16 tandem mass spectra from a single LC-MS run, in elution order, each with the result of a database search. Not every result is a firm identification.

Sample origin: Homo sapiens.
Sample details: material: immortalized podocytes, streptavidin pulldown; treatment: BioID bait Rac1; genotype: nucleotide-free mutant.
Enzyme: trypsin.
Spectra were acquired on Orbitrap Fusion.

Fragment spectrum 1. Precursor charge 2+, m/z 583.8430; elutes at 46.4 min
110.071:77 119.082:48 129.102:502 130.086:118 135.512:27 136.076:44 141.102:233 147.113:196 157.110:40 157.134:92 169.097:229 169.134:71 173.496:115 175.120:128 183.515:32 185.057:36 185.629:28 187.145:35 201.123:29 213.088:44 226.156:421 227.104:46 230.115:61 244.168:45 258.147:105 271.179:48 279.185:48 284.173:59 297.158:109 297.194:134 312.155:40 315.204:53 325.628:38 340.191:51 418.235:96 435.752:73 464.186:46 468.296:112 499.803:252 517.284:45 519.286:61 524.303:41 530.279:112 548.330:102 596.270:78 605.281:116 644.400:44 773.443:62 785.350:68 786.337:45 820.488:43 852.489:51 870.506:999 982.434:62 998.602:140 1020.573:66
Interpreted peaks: 147.113 -> y1 +K | 418.235 -> y4 +AAE | 644.400 -> y6 +LI | 773.443 -> y7 +E | 870.506 -> y8 +P | 435.752 -> y8^2 | 998.602 -> y9 +K | 499.803 -> y9^2 | 548.330 -> y10^2 +P | 169.097 -> b2 +AP | 297.194 -> b3 +K | 820.488 -> b8 | 1020.573 -> b10 +AE | 129.102 -> y1-H2O | 130.086 -> y1-NH3 | 258.147 -> y2-H2O | 852.489 -> y8-H2O | 279.185 -> b3-H2O | 141.102 -> a2 | 226.156 -> internal PK | 227.104 -> internal PE | 340.191 -> internal PEL
Proposed sequence: APKPELIAAEK
Assignment confidence: secure
PTMs: none; Precursor mass error: +0.7 ppm; Matched intensity: 66%; Cleavages seen: 8 of 10; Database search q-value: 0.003

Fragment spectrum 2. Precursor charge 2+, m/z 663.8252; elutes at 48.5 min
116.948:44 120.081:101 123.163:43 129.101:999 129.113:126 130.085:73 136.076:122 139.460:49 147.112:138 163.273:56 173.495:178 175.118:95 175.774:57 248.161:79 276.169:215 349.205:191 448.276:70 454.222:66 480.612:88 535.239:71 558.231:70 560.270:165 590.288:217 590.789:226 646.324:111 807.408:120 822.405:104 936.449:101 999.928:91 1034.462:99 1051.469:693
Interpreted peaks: 147.112 -> y1 +K | 248.161 -> y2 +T | 349.205 -> y3 +T | 448.276 -> y4 +V | 807.408 -> y7 +EET | 936.449 -> y8 +E | 1051.469 -> y9 +D | 590.288 -> y10^2 +K | 276.169 -> b2 +FK | 129.101 -> y1-H2O | 130.085 -> y1-NH3 | 120.081 -> imm F | 590.789 -> y10^2 13C
Proposed sequence: FKDEEETVTTK
Assignment confidence: secure
PTMs: none; Precursor mass error: +0.6 ppm; Matched intensity: 66%; Cleavages seen: 8 of 10; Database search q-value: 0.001

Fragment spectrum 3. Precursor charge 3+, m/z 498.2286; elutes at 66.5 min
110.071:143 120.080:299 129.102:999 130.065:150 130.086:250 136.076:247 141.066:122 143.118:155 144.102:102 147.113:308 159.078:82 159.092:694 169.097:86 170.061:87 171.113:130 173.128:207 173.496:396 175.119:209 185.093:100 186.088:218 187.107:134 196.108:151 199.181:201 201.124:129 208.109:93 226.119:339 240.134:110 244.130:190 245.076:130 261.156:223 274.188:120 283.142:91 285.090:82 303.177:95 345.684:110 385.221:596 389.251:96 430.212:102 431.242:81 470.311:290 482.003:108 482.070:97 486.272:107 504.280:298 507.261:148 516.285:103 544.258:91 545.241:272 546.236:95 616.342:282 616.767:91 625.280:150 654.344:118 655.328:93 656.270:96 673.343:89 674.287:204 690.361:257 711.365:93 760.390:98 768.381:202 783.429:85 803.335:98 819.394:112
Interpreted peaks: 147.113 -> y1 +K | 261.156 -> y2 +N | 389.251 -> y3 +K | 504.280 -> y4 +D | 690.361 -> y5 +W | 345.684 -> y5^2 | 819.394 -> y6 +E | 625.280 -> y9^2 +WDE | 244.130 -> b2 +[Formyl]-SK | 430.212 -> b3 +W | 545.241 -> b4 +D | 674.287 -> b5 +E | 803.335 -> b6 +E | 616.767 -> b9^2 +WDK | 129.102 -> y1-H2O | 130.086 -> y1-NH3 | 486.272 -> y4-H2O | 673.343 -> y5-NH3 | 226.119 -> b2-H2O | 656.270 -> b5-H2O | 544.258 -> internal WDKN | 159.092 -> imm W
Proposed sequence: [Formyl]-SKWDEEWDKNK
Assignment confidence: probable
Not ruled out: S[Formyl]KWDEEWDKNK, outside chance
PTMs: formylation on the N-terminus; Precursor mass error: +0.6 ppm; Matched intensity: 44%; Cleavages seen: 9 of 10; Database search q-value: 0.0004

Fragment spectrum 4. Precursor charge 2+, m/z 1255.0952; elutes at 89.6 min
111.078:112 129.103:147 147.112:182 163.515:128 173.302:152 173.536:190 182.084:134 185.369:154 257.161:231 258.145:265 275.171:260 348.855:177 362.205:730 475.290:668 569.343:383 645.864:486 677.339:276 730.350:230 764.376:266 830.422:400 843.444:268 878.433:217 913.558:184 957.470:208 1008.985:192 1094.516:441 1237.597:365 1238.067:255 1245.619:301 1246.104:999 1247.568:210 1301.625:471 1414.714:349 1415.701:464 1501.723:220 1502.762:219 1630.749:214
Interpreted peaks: 147.112 -> y1 +K | 275.171 -> y2 +Q | 362.205 -> y3 +S | 475.290 -> y4 +L | 677.339 -> y6 +SD | 764.376 -> y7 +S | 878.433 -> y8 +N | 1094.516 -> y10 +SE | 569.343 -> b5 | 730.350 -> b6 +C[Carboxymethyl] | 843.444 -> b7 +L | 957.470 -> b8 +N | 1301.625 -> b11 +NTE | 1414.714 -> b12 +I | 1501.723 -> b13 +S | 1630.749 -> b14 +E | 129.103 -> y1-H2O | 257.161 -> y2-H2O | 258.145 -> y2-NH3 | 1246.104 -> parent-NH3^2
Proposed sequence: RAELVC[Carboxymethyl]LNNTEISENSSDLSQK with an M+1 precursor
Assignment confidence: secure
PTMs: carboxymethylation on C6; Matched intensity: 63%; Cleavages seen: 14 of 21; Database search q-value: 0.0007

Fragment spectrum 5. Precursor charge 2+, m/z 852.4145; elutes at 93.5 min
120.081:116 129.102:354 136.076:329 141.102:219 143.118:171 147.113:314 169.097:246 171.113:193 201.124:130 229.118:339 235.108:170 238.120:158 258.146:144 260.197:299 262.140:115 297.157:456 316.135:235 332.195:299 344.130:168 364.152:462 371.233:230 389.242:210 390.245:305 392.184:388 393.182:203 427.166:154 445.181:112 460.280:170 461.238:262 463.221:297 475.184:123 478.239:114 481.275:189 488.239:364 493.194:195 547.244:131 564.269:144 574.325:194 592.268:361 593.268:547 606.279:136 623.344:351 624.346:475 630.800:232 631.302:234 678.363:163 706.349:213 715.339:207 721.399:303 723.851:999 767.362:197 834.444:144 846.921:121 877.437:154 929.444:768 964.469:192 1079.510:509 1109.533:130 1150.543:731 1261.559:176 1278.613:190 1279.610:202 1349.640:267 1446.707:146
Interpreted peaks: 147.113 -> y1 +K | 332.195 -> y3 +NA | 461.238 -> y4 +E | 574.325 -> y5 +L | 721.399 -> y6 +F | 964.469 -> y8 +S[Formyl]Q | 1079.510 -> y9 +D | 1150.543 -> y10 +A | 1278.613 -> y11 +Q | 1349.640 -> y12 +A | 1446.707 -> y13 +P | 723.851 -> y13^2 | 767.362 -> y14^2 +S | 171.113 -> b2 +GL | 258.146 -> b3 +S | 129.102 -> y1-H2O | 201.124 -> y2-NH3 | 1261.559 -> y11-NH3 | 630.800 -> y11-H2O^2 | 631.302 -> y11-NH3^2 | 715.339 -> y13-NH3^2 | 143.118 -> a2 | 297.157 -> internal PAQ | 120.081 -> imm F | 1279.610 -> y11 13C
Proposed sequence: GLSPAQADS[Formyl]QFLENAK
Assignment confidence: favoured

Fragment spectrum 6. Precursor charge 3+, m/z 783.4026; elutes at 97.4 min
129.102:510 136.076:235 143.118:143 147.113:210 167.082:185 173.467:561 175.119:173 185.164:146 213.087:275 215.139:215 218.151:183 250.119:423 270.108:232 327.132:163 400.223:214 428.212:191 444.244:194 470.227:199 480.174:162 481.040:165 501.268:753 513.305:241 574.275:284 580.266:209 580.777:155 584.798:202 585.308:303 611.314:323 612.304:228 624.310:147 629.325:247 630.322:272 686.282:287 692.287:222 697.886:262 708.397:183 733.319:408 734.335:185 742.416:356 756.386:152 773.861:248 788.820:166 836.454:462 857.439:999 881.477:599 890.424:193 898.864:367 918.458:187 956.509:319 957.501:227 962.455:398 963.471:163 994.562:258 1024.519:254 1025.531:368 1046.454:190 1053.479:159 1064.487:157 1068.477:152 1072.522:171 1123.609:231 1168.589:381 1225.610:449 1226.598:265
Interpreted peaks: 147.113 -> y1 +K | 218.151 -> y2 +A | 444.244 -> y4 +PE | 501.268 -> y5 +G | 629.325 -> y6 +Q | 742.416 -> y7 +L | 857.439 -> y8 +D | 956.509 -> y9 +V | 1168.589 -> y11 +PD | 584.798 -> y11^2 | 1225.610 -> y12 +G | 918.458 -> y18^2 | 513.305 -> b5 | 881.477 -> b9 | 994.562 -> b10 +L | 1123.609 -> b11 +E | 129.102 -> y1-H2O | 611.314 -> y6-H2O | 612.304 -> y6-NH3 | 270.108 -> internal GPD | 400.223 -> internal KGDV
Proposed sequence: IKGDVPS[Formyl]VGLEGPDVDLQGPEAK
Assignment confidence: probable
PTMs: formylation on S7; Precursor mass error: -2.0 ppm; Matched intensity: 42%; Cleavages seen: 13 of 22; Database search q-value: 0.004

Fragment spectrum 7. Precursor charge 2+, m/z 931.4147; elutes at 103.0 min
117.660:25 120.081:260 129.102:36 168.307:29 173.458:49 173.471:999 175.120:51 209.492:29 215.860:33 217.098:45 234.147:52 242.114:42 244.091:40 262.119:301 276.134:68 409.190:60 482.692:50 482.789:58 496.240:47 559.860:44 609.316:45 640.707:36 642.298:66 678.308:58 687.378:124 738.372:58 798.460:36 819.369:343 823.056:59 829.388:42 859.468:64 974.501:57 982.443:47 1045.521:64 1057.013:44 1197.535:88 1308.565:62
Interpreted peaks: 234.147 -> y2 +SK | 496.240 -> y4 +S[Formyl]F | 738.372 -> y6 +EL | 982.443 -> y8 +ED | 1197.535 -> y10 +TN | 262.119 -> b2 +FN | 409.190 -> b3 +F | 129.102 -> y1-H2O | 1308.565 -> y11-NH3 | 120.081 -> imm F
Proposed sequence: FNFQQTNEDELS[Formyl]FSK
Assignment confidence: probable
PTMs: formylation on S12; Precursor mass error: -1.0 ppm; Matched intensity: 28%; Cleavages seen: 7 of 14; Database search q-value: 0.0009

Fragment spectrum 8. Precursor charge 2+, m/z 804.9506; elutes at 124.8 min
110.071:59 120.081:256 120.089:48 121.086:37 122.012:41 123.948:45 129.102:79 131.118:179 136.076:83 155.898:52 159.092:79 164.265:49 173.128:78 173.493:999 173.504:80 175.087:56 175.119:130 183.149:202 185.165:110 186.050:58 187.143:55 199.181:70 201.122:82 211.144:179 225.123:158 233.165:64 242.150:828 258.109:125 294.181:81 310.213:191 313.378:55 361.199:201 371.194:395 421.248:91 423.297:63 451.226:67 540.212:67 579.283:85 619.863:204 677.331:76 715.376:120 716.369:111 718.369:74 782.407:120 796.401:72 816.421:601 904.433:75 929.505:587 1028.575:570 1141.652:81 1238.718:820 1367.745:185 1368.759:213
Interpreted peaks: 175.119 -> y1 +R | 361.199 -> y2 +W | 715.376 -> y3 +K[Biotin] | 816.421 -> y4 +T | 929.505 -> y5 +L | 1028.575 -> y6 +V | 1141.652 -> y7 +I | 1238.718 -> y8 +P | 619.863 -> y8^2 | 1367.745 -> y9 +E | 242.150 -> b2 +LQ | 371.194 -> b3 +E | 225.123 -> b2-NH3 | 183.149 -> internal PI-CO | 211.144 -> internal PI | 258.109 -> internal QE | 310.213 -> internal PIV | 423.297 -> internal PIVL | 159.092 -> imm W | 1368.759 -> y9 13C
Proposed sequence: LQEPIVLTK[Biotin]WR
Assignment confidence: probable
PTMs: biotinylation on K9; Precursor mass error: +0.5 ppm; Matched intensity: 63%; Cleavages seen: 9 of 10; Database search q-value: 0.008

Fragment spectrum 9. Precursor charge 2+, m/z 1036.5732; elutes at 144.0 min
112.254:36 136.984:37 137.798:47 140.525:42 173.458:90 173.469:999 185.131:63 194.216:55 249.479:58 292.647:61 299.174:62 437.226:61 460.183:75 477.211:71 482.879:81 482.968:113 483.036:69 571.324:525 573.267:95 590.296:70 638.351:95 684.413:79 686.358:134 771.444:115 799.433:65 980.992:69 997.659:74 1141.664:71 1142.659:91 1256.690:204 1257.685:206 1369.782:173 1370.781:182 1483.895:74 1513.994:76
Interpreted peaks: 571.324 -> y5 | 684.413 -> y6 +I | 771.444 -> y7 +S | 1141.664 -> y11 | 1256.690 -> y12 +N[Deamidated] | 1369.782 -> y13 +L | 185.131 -> b2 +AL | 299.174 -> b3 +N | 590.296 -> b6 +AGY | 573.267 -> b6-NH3 | 686.358 -> b7-NH3 | 799.433 -> b8-NH3 | 1142.659 -> y11 13C | 1257.685 -> y12 13C | 1370.781 -> y13 13C
Proposed sequence: ALNAGYILN[Deamidated]GLTVSIPGLER
Assignment confidence: uncertain

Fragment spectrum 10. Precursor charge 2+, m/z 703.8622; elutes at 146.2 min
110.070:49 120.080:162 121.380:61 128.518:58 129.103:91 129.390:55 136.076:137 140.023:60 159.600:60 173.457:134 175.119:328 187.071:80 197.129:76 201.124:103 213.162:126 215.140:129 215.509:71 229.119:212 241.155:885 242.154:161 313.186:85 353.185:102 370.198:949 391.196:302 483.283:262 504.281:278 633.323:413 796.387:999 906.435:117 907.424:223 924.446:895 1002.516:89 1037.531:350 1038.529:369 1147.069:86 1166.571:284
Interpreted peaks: 175.119 -> y1 +R | 391.196 -> y3 +TD | 504.281 -> y4 +L | 633.323 -> y5 +E | 796.387 -> y6 +Y | 924.446 -> y7 +Q | 1037.531 -> y8 +I | 1166.571 -> y9 +E | 241.155 -> b2 +[Formyl]-LV | 370.198 -> b3 +E | 483.283 -> b4 +I | 906.435 -> y7-H2O | 907.424 -> y7-NH3 | 213.162 -> a2 | 197.129 -> internal LT-H2O | 201.124 -> internal VE-CO | 215.140 -> internal LT | 229.119 -> internal VE | 136.076 -> imm Y | 1038.529 -> y8 13C
Proposed sequence: [Formyl]-LVEIQYELTDR
Assignment confidence: probable
PTMs: formylation on the N-terminus; Precursor mass error: +0.7 ppm; Matched intensity: 84%; Cleavages seen: 8 of 10; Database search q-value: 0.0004

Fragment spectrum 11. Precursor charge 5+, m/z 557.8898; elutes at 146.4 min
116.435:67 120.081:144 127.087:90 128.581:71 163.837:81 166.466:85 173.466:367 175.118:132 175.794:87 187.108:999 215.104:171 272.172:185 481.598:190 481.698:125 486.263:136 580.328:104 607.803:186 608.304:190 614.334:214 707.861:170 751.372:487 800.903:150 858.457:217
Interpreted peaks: 175.118 -> y1 +R | 272.172 -> y2 +P | 607.803 -> y9^2 | 707.861 -> y11^2 +SI | 751.372 -> y12^2 +S | 800.903 -> y13^2 +V | 215.104 -> b2 +DV | 187.108 -> a2 | 120.081 -> imm F | 608.304 -> y9^2 13C
Proposed sequence: DVLSYHIPFLVSSIEDFK[Carboxymethyl]DHIPR
Assignment confidence: outside chance

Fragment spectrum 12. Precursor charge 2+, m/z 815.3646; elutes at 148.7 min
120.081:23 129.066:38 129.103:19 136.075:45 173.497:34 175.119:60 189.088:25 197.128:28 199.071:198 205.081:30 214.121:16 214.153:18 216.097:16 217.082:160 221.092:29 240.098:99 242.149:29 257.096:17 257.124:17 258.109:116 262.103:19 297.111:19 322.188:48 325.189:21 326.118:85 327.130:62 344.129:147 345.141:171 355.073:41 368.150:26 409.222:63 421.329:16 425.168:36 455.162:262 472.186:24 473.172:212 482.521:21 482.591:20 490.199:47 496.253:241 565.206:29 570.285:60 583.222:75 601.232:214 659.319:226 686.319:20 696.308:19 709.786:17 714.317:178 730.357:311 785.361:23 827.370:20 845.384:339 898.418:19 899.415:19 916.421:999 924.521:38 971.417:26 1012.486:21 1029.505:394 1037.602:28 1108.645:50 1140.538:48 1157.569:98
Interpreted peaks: 175.119 -> y1 +R | 322.188 -> y2 +F | 409.222 -> y3 +S | 496.253 -> y4 +S | 659.319 -> y5 +Y | 730.357 -> y6 +A | 845.384 -> y7 +D | 916.421 -> y8 +A | 1029.505 -> y9 +I | 1157.569 -> y10 +Q | 344.129 -> b3 +C[Carboxymethyl]LS[Dehydrated] | 473.172 -> b4 +E | 601.232 -> b5 +Q | 714.317 -> b6 +I | 785.361 -> b7 +A | 971.417 -> b9 +DA | 827.370 -> y7-H2O | 898.418 -> y8-H2O | 1012.486 -> y9-NH3 | 1140.538 -> y10-NH3 | 570.285 -> y10-H2O^2 | 257.096 -> b2-H2O | 326.118 -> b3-H2O | 455.162 -> b4-H2O | 583.222 -> b5-H2O | 696.308 -> b6-H2O | 686.319 -> a6 | 199.071 -> internal S[Dehydrated]E | 240.098 -> internal EQ-H2O | 242.149 -> internal QI | 258.109 -> internal EQ | 327.130 -> internal S[Dehydrated]EQ | 120.081 -> imm F | 136.075 -> imm Y | 899.415 -> y8-H2O 13C
Proposed sequence: C[Carboxymethyl]LS[Dehydrated]EQIADAYSSFR
Assignment confidence: favoured

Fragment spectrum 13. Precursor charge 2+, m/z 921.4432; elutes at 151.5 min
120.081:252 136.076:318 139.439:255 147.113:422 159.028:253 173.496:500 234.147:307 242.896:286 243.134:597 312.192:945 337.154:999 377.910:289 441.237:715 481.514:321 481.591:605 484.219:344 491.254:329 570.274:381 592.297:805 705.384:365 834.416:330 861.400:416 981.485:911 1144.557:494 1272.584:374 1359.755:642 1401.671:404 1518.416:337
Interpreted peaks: 147.113 -> y1 +K | 234.147 -> y2 +S | 491.254 -> y4 +QE | 592.297 -> y5 +T | 705.384 -> y6 +L | 834.416 -> y7 +E | 981.485 -> y8 +F | 1144.557 -> y9 +Y | 1401.671 -> y11 +EQ | 312.192 -> b3 +[Formyl]-GLL | 441.237 -> b4 +E | 570.274 -> b5 +E | 861.400 -> b7 +QY | 243.134 -> internal LE | 120.081 -> imm F | 136.076 -> imm Y
Proposed sequence: [Formyl]-GLLEEQYFELTQESK
Assignment confidence: probable
PTMs: formylation on the N-terminus; Precursor mass error: -0.7 ppm; Matched intensity: 61%; Cleavages seen: 11 of 14; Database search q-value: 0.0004

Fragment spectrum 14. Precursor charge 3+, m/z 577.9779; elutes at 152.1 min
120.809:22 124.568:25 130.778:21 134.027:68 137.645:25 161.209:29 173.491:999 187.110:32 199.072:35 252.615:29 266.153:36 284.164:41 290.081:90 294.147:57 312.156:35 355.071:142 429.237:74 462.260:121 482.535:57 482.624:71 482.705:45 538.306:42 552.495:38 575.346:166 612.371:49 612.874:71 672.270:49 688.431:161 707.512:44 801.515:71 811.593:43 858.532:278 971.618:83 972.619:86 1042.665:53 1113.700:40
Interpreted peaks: 462.260 -> y3 +K[Carboxymethyl]EK | 575.346 -> y4 +L | 688.431 -> y5 +I | 801.515 -> y6 +L | 858.532 -> y7 +G | 971.618 -> y8 +L | 1042.665 -> y9 +A | 1113.700 -> y10 +A | 612.371 -> y11-H2O^2 | 612.874 -> y11-NH3^2 | 199.072 -> b2-H2O | 312.156 -> b3-H2O | 672.270 -> b6-H2O | 429.237 -> internal LK[Carboxymethyl]E | 972.619 -> y8 13C
Proposed sequence: ESLC[Carboxymethyl]QAALGLILK[Carboxymethyl]EK
Assignment confidence: uncertain
Not ruled out: ESLC[Carboxymethyl]QAALGLILKEK[Carboxymethyl], outside chance

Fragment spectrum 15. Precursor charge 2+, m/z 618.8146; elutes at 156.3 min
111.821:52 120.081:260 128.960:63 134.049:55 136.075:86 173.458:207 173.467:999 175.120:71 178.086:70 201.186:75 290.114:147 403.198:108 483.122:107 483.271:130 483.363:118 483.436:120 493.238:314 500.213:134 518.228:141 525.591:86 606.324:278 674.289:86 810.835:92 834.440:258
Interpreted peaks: 175.120 -> y1 +R | 493.238 -> y5 | 606.324 -> y6 +I | 834.440 -> y8 +DL | 290.114 -> b2 +[Formyl]-NF | 403.198 -> b3 +L | 518.228 -> b4 +D | 500.213 -> b4-H2O | 120.081 -> imm F
Proposed sequence: [Formyl]-NFLDLISSSGR
Assignment confidence: probable
PTMs: formylation on the N-terminus; Precursor mass error: +0.0 ppm; Matched intensity: 42%; Cleavages seen: 6 of 10; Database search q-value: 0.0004

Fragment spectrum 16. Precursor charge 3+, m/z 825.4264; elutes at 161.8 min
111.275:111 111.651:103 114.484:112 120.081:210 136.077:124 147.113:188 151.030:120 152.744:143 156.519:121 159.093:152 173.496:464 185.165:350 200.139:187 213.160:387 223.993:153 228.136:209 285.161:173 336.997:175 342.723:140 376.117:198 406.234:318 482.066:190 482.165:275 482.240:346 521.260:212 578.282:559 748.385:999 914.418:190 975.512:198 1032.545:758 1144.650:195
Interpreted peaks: 147.113 -> y1 +K | 406.234 -> y4 +GTT | 521.260 -> y5 +N[Deamidated] | 578.282 -> y6 +G | 748.385 -> y8 +GI | 975.512 -> y10 +NL | 1032.545 -> y11 +G | 213.160 -> b2 +LV | 914.418 -> b9-H2O | 185.165 -> a2 | 200.139 -> internal NL-CO | 228.136 -> internal NL
Proposed sequence: LVSDDLDSSLANLVGNLGIGN[Deamidated]GTTK
Assignment confidence: probable
PTMs: deamidation on N21; Precursor mass error: +1.0 ppm; Matched intensity: 57%; Cleavages seen: 8 of 24; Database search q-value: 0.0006